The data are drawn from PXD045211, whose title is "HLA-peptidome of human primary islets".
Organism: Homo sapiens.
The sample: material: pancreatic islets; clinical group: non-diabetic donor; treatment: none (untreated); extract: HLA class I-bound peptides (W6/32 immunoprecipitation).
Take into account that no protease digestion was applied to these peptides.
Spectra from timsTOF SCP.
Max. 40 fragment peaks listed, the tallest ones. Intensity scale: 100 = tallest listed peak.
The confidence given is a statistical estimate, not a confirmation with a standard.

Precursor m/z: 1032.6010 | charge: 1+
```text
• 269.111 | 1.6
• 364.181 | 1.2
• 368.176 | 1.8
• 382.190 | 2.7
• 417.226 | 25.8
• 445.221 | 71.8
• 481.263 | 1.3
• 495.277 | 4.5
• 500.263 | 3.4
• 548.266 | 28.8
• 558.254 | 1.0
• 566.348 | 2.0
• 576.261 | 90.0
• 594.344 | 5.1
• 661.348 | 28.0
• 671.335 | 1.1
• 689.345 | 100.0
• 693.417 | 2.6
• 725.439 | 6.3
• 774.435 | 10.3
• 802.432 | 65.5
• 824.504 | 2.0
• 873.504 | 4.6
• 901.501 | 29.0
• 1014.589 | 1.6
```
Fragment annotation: 725.439 [y(6)] | 824.504 [y(7)] | 445.221 [b(4)] | 576.261 [b(5)] | 689.345 [b(6)] | 802.432 [b(7)] | 901.501 [b(8)] | 558.254 [b(5)-H2O] | 671.335 [b(6)-H2O] | 417.226 [a(4)] | 548.266 [a(5)] | 661.348 [a(6)] | 774.435 [a(7)] | 873.504 [a(8)] | 1014.589 [p-H2O] | 269.111 [internal-HM] | 368.176 [internal-VHM] | 382.190 [internal-HMI] | 481.263 [internal-VHMI] | 495.277 [internal-HMIL]
Leading candidate: [Gln->pyro-Glu]-QPVHMILVL (confident)
Formula: C49H81N11O11S | Theoretical neutral mass: 1031.5838 Da | Precursor error: +9.6 ppm | Intensity explained: 97% | Bonds covered: 7 of 8 | Protein: Coatomer subunit alpha (COPA, P53621) | Taxon: Homo sapiens | Residues the ladder does not order: Q1-P2